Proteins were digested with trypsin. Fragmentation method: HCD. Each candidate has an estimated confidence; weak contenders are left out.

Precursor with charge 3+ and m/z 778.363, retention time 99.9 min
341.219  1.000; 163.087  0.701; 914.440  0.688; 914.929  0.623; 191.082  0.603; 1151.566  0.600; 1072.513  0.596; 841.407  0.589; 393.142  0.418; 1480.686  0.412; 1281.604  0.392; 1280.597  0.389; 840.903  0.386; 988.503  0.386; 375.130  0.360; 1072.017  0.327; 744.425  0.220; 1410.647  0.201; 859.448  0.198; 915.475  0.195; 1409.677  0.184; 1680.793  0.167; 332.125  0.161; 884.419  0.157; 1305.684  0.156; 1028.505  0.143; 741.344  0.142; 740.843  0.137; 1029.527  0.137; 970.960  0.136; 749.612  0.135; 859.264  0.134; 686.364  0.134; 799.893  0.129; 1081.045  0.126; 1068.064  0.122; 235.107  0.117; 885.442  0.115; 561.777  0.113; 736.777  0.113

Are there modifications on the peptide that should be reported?
Yes, the peptide is modified: carbamylation on the N-terminus.

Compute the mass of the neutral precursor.
Take the m/z, subtract 1.00728, multiply what remains by 3, and you get 2332.067 Da.

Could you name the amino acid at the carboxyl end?
That is lysine (K).

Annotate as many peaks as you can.
341.219 [y(3)], 163.087 [a(1)], 914.440 [y(16)²⁺], 191.082 [b(1)], 1151.566 [y(10)], 1072.513 [y(19)²⁺ isotope], 841.407 [y(15)²⁺ isotope], 393.142 [b(3)], 1480.686 [y(13)], 1281.604 [y(11) isotope], 1280.597 [y(11)], 840.903 [y(15)²⁺], 988.503 [y(9)], 375.130 [b(3)-H2O], 1072.017 [y(19)²⁺], 744.425 [y(7)], 859.448 [y(8)], 1680.793 [y(15)], 1028.505 [y(18)²⁺], 741.344 [y(13)²⁺ isotope], 740.843 [y(13)²⁺], 970.960 [y(17)²⁺], 235.107 [int FS]

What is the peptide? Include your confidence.
(carb)-FSDLFSLAEEYEDSSTKPPK, probability 0.99

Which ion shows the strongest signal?
m/z 341.219 = y(3); the last 3 residues (PPK), charge 1+.